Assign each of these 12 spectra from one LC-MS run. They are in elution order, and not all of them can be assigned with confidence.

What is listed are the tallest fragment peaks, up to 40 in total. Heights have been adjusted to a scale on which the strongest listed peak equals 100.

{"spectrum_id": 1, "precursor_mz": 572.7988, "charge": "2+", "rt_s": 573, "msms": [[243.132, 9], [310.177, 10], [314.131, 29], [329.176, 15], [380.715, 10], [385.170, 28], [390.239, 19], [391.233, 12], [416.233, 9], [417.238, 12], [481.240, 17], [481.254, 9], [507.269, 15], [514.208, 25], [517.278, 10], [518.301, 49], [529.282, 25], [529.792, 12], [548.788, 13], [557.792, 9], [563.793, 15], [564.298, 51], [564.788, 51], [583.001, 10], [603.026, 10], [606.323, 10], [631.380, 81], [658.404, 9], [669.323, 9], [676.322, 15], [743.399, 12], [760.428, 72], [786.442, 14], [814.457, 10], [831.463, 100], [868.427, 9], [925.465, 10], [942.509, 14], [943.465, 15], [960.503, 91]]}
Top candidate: (+26)-SAEAELQSKR, leaning, 70%
Marked peaks:
* 243.132 = internal-EL
* 314.131 = b3
* 329.176 = internal-LQS
* 380.715 = y6²⁺
* 385.170 = b4
* 390.239 = y3
* 416.233 = y7²⁺
* 507.269 = y9-H2O²⁺
* 514.208 = b5
* 518.301 = y4
* 563.793 = parent-H2O²⁺
* 631.380 = y5
* 743.399 = y6-NH3
* 760.428 = y6
* 831.463 = y7
* 942.509 = y8-H2O
* 943.465 = y8-NH3
* 960.503 = y8

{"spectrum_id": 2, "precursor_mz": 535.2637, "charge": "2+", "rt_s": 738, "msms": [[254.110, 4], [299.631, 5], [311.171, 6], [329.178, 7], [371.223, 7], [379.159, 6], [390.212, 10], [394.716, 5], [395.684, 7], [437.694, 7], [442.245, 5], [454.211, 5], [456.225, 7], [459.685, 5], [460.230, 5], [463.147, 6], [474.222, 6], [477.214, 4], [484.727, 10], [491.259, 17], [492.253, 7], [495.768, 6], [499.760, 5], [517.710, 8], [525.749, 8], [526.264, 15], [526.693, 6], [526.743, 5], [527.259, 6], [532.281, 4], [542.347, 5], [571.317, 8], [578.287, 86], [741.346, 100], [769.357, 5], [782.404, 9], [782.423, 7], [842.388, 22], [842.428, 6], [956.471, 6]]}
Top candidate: GGLTYSSTAGR, fairly confident, 85%
PTMs: none
Mass error: -6.7 ppm
Marked peaks:
* 311.171 = b4-H2O
* 329.178 = b4
* 474.222 = y5-NH3
* 491.259 = y5
* 492.253 = b5
* 526.264 = parent-H2O²⁺
* 526.743 = parent-NH3²⁺
* 578.287 = y6
* 741.346 = y7
* 842.388 = y8

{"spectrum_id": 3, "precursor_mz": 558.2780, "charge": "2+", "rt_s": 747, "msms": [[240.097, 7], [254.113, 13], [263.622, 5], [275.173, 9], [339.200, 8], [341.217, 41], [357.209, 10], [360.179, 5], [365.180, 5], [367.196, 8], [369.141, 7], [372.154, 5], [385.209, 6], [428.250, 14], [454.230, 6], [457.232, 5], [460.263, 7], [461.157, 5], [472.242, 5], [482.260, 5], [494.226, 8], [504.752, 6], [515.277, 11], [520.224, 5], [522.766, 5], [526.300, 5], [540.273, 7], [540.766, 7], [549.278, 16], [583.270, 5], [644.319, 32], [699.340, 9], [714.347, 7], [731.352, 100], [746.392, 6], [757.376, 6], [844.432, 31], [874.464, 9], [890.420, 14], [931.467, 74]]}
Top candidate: (+26)-ASSLSESSPPK, leaning, 80%
Marked peaks:
* 254.113 = b3-H2O
* 341.217 = y3
* 357.209 = a4
* 367.196 = b4-H2O
* 385.209 = b4
* 428.250 = y4
* 454.230 = b5-H2O
* 457.232 = y9-H2O²⁺
* 472.242 = b5
* 515.277 = y5
* 549.278 = parent-H2O²⁺
* 583.270 = b6-H2O
* 644.319 = y6
* 731.352 = y7
* 844.432 = y8
* 931.467 = y9

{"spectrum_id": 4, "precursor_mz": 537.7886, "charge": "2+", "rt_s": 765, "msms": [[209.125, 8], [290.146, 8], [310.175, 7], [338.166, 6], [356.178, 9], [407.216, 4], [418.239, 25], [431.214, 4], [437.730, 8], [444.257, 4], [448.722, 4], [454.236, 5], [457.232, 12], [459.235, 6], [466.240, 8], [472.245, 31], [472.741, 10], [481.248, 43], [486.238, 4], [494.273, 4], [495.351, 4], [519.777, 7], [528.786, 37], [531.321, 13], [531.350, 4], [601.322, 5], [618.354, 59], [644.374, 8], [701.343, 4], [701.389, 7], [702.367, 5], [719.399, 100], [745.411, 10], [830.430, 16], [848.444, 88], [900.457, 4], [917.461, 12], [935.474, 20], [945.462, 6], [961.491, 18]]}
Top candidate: (+26)-LSETSIKDR, tentative, 60%
Marked peaks:
* 209.125 = b2-H2O
* 290.146 = y2
* 338.166 = b3-H2O
* 356.178 = b3
* 418.239 = y3
* 431.214 = internal-ETSI
* 457.232 = b4
* 459.235 = y8-H2O²⁺
* 528.786 = parent-H2O²⁺
* 531.321 = y4
* 601.322 = y5-NH3
* 618.354 = y5
* 701.389 = y6-H2O
* 702.367 = y6-NH3
* 719.399 = y6
* 830.430 = y7-H2O
* 848.444 = y7
* 900.457 = b8
* 917.461 = y8-H2O
* 935.474 = y8

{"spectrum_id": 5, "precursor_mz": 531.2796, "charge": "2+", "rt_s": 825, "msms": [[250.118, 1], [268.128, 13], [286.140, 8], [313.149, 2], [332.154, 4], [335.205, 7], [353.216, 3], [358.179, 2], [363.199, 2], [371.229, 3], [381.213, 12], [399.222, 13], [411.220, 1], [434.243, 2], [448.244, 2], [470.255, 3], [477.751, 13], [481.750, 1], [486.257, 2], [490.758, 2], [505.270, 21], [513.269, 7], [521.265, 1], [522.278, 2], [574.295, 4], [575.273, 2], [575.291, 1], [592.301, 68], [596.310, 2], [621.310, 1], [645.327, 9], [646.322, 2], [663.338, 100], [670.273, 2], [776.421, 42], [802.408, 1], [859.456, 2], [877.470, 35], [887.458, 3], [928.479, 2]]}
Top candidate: (+26)-ASTLASGVSSR, fairly confident, 85%
PTMs: an acetaldehyde adduct on the N-terminus
Mass error: -6.2 ppm
Marked peaks:
* 268.128 = b3-H2O
* 286.140 = b3
* 332.154 = y3-NH3
* 371.229 = a4
* 381.213 = b4-H2O
* 399.222 = b4
* 448.244 = y4
* 470.255 = b5
* 505.270 = y5
* 522.278 = parent-H2O²⁺
* 574.295 = y6-H2O
* 575.273 = y6-NH3
* 592.301 = y6
* 645.327 = y7-H2O
* 663.338 = y7
* 776.421 = y8
* 859.456 = y9-H2O
* 877.470 = y9

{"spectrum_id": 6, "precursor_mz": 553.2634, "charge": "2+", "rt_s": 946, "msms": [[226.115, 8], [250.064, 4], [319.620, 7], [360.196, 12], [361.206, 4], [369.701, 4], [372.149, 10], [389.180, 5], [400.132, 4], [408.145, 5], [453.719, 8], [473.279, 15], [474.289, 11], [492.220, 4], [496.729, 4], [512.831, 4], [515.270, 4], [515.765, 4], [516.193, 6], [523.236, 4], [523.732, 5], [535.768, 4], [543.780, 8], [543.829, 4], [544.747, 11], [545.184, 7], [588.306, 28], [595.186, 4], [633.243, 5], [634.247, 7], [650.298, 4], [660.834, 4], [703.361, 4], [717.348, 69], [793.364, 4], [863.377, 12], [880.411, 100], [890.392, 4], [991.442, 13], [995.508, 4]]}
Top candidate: (+26)-AQYEDIANR, fairly confident, 85%
PTMs: an acetaldehyde adduct on the N-terminus
Mass error: -7.0 ppm
Marked peaks:
* 226.115 = b2
* 360.196 = y3
* 372.149 = b3-NH3
* 389.180 = b3
* 473.279 = y4
* 544.747 = parent-NH3²⁺
* 588.306 = y5
* 633.243 = b5
* 717.348 = y6
* 863.377 = y7-NH3
* 880.411 = y7
* 991.442 = y8-NH3

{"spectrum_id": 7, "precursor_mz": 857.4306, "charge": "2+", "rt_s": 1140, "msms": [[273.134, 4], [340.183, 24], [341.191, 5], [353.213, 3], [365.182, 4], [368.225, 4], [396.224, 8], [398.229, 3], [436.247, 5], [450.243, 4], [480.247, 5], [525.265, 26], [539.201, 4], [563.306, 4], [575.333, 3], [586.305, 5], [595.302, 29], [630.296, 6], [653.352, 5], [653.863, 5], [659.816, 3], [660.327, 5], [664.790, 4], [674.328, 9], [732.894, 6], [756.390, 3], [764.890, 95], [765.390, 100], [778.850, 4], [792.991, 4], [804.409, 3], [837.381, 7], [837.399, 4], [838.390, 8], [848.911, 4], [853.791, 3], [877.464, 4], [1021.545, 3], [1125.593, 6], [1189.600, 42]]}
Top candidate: GQPLEPK(fo)VYTM(ox)GPPR, doubtful, 35%
Marked peaks:
* 340.183 = internal-PLE
* 396.224 = b4
* 525.265 = b5
* 563.306 = y10-CH4SO²⁺
* 586.305 = y10-H2O²⁺
* 595.302 = y10²⁺
* 659.816 = y11²⁺
* 674.328 = y6
* 732.894 = y13-CH4SO²⁺
* 756.390 = y13-NH3²⁺
* 764.890 = y13²⁺
* 765.390 = y13²⁺ M+1
* 837.399 = y7
* 848.911 = parent-NH3²⁺
* 877.464 = b8
* 1189.600 = y10

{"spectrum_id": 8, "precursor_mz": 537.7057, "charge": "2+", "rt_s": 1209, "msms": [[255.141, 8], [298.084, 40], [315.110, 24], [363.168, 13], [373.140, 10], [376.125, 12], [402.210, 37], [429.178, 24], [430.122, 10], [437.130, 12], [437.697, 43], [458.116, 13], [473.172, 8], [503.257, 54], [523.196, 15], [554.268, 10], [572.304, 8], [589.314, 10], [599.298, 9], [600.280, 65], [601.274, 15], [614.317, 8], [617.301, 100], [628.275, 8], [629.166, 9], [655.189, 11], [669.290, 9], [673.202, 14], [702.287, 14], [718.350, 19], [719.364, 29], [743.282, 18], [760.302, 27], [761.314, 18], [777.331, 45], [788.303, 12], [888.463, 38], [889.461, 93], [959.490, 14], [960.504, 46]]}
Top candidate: C(pyrocam)GPC(cam)NTFVH, leaning, 75%
Marked peaks:
* 255.141 = y2
* 298.084 = b3
* 315.110 = internal-GPC(cam)
* 376.125 = internal-C(cam)NT
* 402.210 = y3
* 429.178 = y7-NH3²⁺
* 437.697 = y7²⁺
* 458.116 = b4
* 503.257 = y4
* 523.196 = internal-C(cam)NTF
* 600.280 = y5-NH3
* 617.301 = y5
* 655.189 = b6-H2O
* 673.202 = b6
* 760.302 = y6-NH3
* 777.331 = y6

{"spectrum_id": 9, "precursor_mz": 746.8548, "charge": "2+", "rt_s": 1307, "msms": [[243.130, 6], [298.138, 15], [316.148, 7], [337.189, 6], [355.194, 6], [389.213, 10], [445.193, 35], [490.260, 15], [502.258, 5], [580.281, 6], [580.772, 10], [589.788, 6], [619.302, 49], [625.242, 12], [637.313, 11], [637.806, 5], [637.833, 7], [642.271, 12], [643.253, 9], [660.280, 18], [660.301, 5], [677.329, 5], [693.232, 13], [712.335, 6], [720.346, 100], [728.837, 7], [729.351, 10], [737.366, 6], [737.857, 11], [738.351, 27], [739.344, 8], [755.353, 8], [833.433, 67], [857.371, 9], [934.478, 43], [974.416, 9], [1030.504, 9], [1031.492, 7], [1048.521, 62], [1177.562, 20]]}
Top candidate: DSLENTLTETE(me)AR, leaning, 80%; else DSLENTLTETEAR(me), doubtful, 5%
The fragments leave the site open.
Marked peaks for the leading candidate:
* 298.138 = b3-H2O
* 316.148 = b3
* 389.213 = y3
* 445.193 = b4
* 490.260 = y4
* 580.281 = y10-H2O²⁺
* 580.772 = y10-NH3²⁺
* 619.302 = y5
* 637.313 = y11-NH3²⁺
* 642.271 = b6-H2O
* 643.253 = b6-NH3
* 660.280 = b6
* 720.346 = y6
* 737.857 = parent-H2O²⁺
* 755.353 = b7-H2O
* 833.433 = y7
* 934.478 = y8
* 1030.504 = y9-H2O
* 1031.492 = y9-NH3
* 1048.521 = y9
* 1177.562 = y10

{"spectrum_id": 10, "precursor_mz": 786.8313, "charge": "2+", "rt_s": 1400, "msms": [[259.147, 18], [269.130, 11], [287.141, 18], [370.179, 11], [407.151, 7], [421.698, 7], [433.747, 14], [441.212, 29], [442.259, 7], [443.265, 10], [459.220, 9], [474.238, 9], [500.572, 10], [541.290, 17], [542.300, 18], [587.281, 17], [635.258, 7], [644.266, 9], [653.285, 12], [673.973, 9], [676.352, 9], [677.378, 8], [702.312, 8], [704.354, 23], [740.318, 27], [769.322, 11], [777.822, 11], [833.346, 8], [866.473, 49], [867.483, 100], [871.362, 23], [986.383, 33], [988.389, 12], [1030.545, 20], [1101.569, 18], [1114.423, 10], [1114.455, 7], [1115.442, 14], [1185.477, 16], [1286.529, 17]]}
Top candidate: (ac)-MLTAQDMSYDEAR, leaning, 80%
Marked peaks:
* 259.147 = a2
* 269.130 = b2-H2O
* 287.141 = b2
* 370.179 = b3-H2O
* 441.212 = b4-H2O
* 459.220 = b4
* 587.281 = b5
* 635.258 = y11-NH3²⁺
* 653.285 = y5
* 702.312 = b6
* 740.318 = y6
* 777.822 = parent-H2O²⁺
* 833.346 = b7
* 871.362 = y7
* 986.383 = y8
* 1114.455 = y9
* 1185.477 = y10
* 1286.529 = y11

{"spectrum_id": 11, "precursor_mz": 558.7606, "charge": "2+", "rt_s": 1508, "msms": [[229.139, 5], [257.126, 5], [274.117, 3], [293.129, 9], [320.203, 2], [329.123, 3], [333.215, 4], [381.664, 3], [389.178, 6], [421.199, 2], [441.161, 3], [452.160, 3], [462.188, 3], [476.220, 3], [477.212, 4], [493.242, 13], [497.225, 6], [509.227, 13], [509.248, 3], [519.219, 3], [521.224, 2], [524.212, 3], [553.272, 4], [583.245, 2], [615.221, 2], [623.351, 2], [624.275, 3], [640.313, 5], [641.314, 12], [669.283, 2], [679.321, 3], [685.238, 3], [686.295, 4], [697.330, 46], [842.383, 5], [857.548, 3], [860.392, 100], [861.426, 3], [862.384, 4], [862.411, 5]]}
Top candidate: (+26)-VMYGFC(cam)SVK, leaning, 65%
Marked peaks:
* 229.139 = a2
* 257.126 = b2
* 333.215 = y3
* 452.160 = internal-GFC(cam)S
* 476.220 = y4-NH3
* 477.212 = b4
* 493.242 = y4
* 624.275 = b5
* 640.313 = y5
* 679.321 = y6-H2O
* 697.330 = y6
* 842.383 = y7-H2O
* 860.392 = y7

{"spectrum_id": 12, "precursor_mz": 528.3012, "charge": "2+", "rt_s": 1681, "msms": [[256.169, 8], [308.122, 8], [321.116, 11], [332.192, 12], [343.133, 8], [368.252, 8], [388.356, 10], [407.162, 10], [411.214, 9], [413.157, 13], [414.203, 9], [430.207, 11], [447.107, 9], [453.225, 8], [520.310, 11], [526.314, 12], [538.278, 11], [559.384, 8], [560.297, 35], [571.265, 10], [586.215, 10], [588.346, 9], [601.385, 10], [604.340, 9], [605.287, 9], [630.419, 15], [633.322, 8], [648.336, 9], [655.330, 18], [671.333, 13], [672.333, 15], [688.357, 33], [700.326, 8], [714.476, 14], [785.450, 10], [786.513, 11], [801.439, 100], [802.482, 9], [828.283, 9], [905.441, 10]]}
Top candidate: (ac)-LVLQIDNAK, fairly confident, 85%
PTMs: acetylation on the N-terminus
Mass error: -13.6 ppm
Protein: Keratin, type I cuticular Ha6 (KRT36, O76013)
Residues: 164-172
Marked peaks:
* 332.192 = y3
* 368.252 = b3
* 560.297 = y5
* 671.333 = y6-NH3
* 688.357 = y6
* 801.439 = y7

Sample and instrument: The sample derives from Homo sapiens. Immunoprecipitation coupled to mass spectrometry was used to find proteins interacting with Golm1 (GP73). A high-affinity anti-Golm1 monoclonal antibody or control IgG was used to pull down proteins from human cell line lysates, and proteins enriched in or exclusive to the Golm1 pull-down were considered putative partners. Sample details: strain: HIEC-6; treatment: control IgG pull-down; extract: immunoprecipitation. Proteolytic enzyme: trypsin. Spectra from Bruker Daltonics timsTOF series.